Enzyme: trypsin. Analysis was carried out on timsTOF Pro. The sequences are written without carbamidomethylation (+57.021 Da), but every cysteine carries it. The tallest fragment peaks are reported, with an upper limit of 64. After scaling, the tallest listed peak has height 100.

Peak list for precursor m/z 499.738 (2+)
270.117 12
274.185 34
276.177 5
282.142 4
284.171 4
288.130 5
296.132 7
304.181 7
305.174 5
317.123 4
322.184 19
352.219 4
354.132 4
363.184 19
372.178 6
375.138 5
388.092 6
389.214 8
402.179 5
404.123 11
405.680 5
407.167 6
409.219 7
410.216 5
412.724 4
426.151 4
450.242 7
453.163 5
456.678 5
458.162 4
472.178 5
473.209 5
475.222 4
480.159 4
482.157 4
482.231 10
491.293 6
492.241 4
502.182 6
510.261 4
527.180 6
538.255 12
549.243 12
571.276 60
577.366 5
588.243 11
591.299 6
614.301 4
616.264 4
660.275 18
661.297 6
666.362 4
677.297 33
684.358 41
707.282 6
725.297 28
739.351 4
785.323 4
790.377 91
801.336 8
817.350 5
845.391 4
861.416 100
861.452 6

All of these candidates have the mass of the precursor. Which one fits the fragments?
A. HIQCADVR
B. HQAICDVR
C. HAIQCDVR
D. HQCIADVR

The answer is C.

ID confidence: 99%
Explained peaks: 861.416 [y7], 790.377 [y6], 274.185 [y2], 677.297 [y5], 725.297 [b6], 322.184 [b3], 660.275 [y5-NH3], 549.243 [y4], 389.214 [y3], 450.242 [b4], 707.282 [b6-H2O], 473.209 [int. AIQC], 402.179 [int. IQC]